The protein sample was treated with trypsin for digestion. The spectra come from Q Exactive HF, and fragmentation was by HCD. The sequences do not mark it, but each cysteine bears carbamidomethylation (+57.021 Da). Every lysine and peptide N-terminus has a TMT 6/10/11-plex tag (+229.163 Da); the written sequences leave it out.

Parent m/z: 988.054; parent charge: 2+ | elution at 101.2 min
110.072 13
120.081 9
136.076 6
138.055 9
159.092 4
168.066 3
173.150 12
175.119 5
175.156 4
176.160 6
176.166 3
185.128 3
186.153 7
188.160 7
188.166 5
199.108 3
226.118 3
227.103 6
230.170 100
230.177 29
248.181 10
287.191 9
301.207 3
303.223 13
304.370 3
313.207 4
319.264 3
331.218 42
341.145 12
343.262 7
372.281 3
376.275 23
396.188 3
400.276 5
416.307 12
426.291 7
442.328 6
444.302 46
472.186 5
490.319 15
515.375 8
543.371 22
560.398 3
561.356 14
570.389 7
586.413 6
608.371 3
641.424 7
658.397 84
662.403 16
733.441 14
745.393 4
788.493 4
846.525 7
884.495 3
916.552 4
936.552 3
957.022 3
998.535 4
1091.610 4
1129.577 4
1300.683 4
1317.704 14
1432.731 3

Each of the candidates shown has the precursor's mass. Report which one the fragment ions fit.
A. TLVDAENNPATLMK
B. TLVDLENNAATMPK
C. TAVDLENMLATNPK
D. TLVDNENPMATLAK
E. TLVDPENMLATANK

Candidate E. Matched b and y ions stand at 7 for A, 7 for B, 2 for C, 8 for D and 16 for E.

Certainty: 99%
Assignments: 376.28 y1; 490.32 y2; 561.36 y3; 662.40 y4; 733.44 y5; 846.53 y6; 1091.61 y8; 1317.70 y10; 1432.73 y11; 331.22 b1; 444.30 b2; 543.37 b3; 658.40 b4; 884.50 b6; 998.54 b7; 1129.58 b8; 1300.68 y10-NH3; 426.29 b2-H2O; 303.22 a1; 416.31 a2; 515.38 a3; 185.13 int LA; 199.11 int PE-CO; 227.10 int PE; 341.15 int PEN; 472.19 int PENM; 230.17 cleaved tag